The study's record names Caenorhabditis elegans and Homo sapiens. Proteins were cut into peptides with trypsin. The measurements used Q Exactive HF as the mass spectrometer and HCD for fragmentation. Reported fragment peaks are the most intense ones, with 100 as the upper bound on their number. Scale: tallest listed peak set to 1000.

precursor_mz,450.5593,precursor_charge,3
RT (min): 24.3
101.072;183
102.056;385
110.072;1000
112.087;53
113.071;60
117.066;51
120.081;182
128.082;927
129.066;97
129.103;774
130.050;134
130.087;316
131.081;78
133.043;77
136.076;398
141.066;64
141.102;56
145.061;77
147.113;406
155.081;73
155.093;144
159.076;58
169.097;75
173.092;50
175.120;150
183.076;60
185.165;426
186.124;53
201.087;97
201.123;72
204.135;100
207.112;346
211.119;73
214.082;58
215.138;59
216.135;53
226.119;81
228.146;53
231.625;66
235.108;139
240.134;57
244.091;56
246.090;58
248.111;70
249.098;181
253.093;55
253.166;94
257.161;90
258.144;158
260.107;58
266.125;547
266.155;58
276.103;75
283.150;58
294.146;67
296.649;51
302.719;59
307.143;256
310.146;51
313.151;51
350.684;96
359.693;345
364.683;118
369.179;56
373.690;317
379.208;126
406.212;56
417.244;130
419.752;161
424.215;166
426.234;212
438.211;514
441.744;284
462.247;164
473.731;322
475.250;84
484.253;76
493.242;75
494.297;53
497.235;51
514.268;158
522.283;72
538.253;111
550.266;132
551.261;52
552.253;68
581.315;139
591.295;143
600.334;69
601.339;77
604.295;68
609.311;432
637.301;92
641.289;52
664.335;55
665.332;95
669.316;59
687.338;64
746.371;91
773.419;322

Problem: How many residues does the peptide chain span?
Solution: The peptide has 11 residues.

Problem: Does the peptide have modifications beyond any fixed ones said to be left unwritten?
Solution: None to report.

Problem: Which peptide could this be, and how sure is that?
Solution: ARFFSHEAEQK
Confidence: confident

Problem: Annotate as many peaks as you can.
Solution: 147.11 (y1); 475.25 (y4); 604.30 (y5); 228.15 (b2); 522.28 (b4); 609.31 (b5); 746.37 (b6); 373.69 (b6^2); 438.21 (b7^2); 473.73 (b8^2); 538.25 (b9^2); 129.10 (y1-H2O); 130.09 (y1-NH3); 257.16 (y2-H2O); 258.14 (y2-NH3); 211.12 (b2-NH3); 296.65 (b5-NH3^2); 364.68 (b6-H2O^2); 581.32 (a5); 101.07 (imm Q); 102.06 (imm E); 110.07 (imm H); 112.09 (imm R-NH3); 120.08 (imm F)

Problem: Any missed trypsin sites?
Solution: Count: 1. Location: after R2.